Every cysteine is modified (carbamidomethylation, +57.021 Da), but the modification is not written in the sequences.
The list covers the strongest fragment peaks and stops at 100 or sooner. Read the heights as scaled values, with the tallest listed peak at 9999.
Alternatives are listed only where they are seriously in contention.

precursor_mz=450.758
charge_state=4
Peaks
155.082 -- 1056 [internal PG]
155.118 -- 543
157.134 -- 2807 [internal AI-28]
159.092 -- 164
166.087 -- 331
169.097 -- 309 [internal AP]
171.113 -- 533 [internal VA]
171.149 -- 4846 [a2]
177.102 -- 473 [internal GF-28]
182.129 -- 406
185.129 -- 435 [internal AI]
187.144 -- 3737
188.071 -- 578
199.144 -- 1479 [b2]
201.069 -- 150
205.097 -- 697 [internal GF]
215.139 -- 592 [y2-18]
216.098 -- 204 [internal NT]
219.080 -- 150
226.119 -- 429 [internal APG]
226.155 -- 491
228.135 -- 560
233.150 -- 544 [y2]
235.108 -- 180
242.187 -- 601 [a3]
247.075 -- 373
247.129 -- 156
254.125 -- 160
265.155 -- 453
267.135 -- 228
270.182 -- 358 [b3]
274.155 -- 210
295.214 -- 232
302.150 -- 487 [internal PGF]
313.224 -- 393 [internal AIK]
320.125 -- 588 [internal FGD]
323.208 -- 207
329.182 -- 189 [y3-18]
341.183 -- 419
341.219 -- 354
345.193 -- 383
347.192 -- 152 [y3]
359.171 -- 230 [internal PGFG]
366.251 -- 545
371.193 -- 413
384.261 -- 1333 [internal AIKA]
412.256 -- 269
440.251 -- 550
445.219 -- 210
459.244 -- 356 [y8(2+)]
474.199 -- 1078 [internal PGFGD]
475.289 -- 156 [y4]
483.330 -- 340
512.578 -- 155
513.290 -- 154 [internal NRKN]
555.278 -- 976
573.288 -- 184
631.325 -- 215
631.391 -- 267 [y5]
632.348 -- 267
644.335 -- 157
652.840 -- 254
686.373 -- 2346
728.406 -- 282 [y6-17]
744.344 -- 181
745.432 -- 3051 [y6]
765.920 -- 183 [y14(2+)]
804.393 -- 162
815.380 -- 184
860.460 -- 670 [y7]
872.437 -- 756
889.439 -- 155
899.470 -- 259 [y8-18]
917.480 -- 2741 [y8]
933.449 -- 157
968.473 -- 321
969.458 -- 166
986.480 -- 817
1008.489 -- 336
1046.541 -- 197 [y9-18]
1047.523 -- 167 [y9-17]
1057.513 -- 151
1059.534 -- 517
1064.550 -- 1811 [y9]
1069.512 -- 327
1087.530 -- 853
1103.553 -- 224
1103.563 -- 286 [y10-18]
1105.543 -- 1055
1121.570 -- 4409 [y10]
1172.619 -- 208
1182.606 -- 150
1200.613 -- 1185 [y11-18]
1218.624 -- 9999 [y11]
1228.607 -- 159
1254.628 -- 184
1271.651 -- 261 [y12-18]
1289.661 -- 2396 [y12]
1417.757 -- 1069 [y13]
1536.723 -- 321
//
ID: VVAIKAPGFGDNRKNTL, confident
Mods: none; Chemical formula: C80H134N24O23; Backbone bonds with an ion: 14 of 16; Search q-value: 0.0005; Termini: one end was not made by the enzyme

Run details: The sample was prepared from Caenorhabditis elegans. Sample conditions: strain: syp-4::ha(ie29); gfp::cosa-1(meIs8); genotype: HA-tagged SYP-4, GFP-tagged COSA-1; material: meiotic nuclei from germline; time: young adult (48 hours after L1); medium: peptone-enriched nematode growth medium with E. coli OP50; treatment: bait: anti-HA antibody (SYP-4::HA); extract: anti-HA immunoprecipitation, in-gel digestion. The protein sample was treated with chymotrypsin for digestion.